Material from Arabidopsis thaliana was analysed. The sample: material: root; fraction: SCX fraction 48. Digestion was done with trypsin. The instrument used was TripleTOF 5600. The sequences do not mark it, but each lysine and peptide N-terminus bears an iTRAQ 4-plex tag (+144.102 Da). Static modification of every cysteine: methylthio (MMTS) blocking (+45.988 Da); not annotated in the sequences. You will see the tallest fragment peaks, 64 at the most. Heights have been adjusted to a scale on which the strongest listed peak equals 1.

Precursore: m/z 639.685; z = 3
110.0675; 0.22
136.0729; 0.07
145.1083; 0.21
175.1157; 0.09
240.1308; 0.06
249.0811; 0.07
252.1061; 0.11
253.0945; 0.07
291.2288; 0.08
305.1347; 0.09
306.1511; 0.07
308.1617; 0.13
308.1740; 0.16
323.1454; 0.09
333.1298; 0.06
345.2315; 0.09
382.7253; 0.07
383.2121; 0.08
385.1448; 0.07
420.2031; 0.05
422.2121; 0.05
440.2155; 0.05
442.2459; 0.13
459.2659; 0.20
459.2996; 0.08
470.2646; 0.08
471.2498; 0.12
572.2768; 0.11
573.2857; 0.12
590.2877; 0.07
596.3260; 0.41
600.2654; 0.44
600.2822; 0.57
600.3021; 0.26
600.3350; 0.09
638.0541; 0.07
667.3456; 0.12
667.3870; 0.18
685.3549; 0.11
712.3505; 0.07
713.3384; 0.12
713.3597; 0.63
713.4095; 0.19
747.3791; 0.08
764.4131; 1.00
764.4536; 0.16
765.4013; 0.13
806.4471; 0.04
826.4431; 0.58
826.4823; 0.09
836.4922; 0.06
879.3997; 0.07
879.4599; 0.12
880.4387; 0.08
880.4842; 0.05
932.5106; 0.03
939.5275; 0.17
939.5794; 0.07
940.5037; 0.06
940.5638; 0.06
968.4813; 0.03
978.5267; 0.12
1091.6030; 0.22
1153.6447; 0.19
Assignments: y1 +R 175.1157 | y4 +NAV 459.2659 | y5 +H 596.3260 | y7 +PA 764.4131 | y8 +D 879.4599 | y9 +V 978.5267 | y10 +L 1091.6030 | b1 +Y 308.1740 | b3 +YE 600.2822 | b4 +I 713.3597 | b5 +I 826.4431 | b6 +L 939.5275 | b8 +VD 1153.6447 | y4-NH3 442.2459 | y7-NH3 747.3791 | a3 572.2768 | internal AHN 323.1454 | internal HNAV 422.2121 | imm. Y 136.0729 | cleaved tag 145.1083
Best candidate: YYEIILVDPAHNAVR
Conf.: firm, 99%
Mods: only the fixed ones
Monoisotopic mass: 1916.0278 Da
Bond coverage: 10 of 14
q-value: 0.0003
Order taken from the database: Y2-E3, P9-A10, N12-V14